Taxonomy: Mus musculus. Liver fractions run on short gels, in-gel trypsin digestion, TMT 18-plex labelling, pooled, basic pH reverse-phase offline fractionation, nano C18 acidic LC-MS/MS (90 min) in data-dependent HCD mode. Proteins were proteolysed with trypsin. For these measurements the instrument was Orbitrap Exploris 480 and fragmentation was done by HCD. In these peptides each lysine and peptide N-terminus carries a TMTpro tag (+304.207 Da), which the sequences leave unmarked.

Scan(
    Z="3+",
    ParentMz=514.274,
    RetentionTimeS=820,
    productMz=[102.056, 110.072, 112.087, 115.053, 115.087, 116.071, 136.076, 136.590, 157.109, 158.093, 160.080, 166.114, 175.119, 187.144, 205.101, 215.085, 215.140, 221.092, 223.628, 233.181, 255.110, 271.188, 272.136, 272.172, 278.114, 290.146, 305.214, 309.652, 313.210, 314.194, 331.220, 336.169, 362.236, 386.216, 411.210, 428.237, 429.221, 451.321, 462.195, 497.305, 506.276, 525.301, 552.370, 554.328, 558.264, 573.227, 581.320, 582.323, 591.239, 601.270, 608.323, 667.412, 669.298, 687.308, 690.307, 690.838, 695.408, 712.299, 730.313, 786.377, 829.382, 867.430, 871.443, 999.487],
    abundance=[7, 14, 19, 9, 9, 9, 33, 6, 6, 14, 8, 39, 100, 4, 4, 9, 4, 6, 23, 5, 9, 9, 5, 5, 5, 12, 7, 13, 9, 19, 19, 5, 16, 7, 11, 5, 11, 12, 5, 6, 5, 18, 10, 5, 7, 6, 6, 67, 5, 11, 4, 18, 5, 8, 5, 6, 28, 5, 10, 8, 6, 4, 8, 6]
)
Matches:
1. GYGLVEGDDRR, confident
Formula: C59[13C]7H106N18[15N]2O22; Calculated monoisotopic mass: 1539.7966 Da; Explained intensity: 67%; Bond coverage: 8 of 10; Protein match: Supervillin (Svil, Q8K4L3); Position in protein: 1691-1701; Species: Mus musculus; Stretches of unproven order: V5-E6, G7-D8
Assigned peaks: y(1) at 175.119, y(2) at 331.220, y(2)++ at 166.114, y(3)++ at 223.628, y(5)++ at 309.652, b(1) at 362.236, b(2) at 525.301, b(3) at 582.323, b(4) at 695.408, y(1)-H2O at 157.109, y(1)-NH3 at 158.093, y(2)-H2O at 313.210, y(2)-NH3 at 314.194, y(3)-H2O at 428.237, y(3)-NH3 at 429.221, y(4)-H2O++ at 272.136, y(5)-NH3 at 601.270, y(6)-NH3 at 730.313, y(7)-NH3 at 829.382, y(9)-NH3 at 999.487, a(2) at 497.305, a(3) at 554.328, a(4) at 667.412, YG internal at 221.092, imm(E) at 102.056, imm(R-NH3) at 112.087, imm(Y) at 136.076, cleaved tag at 305.214